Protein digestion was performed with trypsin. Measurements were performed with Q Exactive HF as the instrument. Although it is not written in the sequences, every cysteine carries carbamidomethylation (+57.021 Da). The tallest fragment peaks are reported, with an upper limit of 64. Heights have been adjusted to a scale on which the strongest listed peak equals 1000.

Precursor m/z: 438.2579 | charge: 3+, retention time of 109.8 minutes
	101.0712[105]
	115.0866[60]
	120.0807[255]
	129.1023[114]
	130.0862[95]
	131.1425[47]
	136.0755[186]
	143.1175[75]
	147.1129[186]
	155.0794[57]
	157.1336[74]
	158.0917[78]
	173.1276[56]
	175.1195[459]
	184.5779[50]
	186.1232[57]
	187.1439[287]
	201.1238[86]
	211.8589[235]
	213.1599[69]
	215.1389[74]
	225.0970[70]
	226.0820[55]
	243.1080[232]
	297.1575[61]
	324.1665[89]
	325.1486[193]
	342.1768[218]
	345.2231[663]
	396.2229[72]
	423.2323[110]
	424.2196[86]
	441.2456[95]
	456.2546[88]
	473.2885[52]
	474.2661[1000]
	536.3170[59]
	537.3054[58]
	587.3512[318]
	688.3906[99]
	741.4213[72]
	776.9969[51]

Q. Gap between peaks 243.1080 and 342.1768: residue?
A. With a residue mass of 99.0684, valine (V) matches the gap of 99.0688.

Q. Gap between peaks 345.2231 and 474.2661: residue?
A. The difference is 129.0430, which corresponds to glutamate (E), residue mass 129.0426.

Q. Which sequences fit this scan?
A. QNVVLATIEGLR 0.99

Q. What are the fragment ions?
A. 474.2661 -> y4, 345.2231 -> y3, 175.1195 -> y1, 587.3512 -> y5, 187.1439 -> internal TI-28, 243.1080 -> b2, 342.1768 -> b3, 325.1486 -> b3-17, 423.2323 -> b4-18, 101.0712 -> a1, 688.3906 -> y6, 441.2456 -> b4, 324.1665 -> b3-18, 456.2546 -> y4-18, 424.2196 -> b4-17, 158.0917 -> y1-17, 215.1389 -> internal TI, 741.4213 -> y7-18, 225.0970 -> b2-18, 213.1599 -> internal VL, 536.3170 -> b5-18, 537.3054 -> b5-17, 226.0820 -> b2-17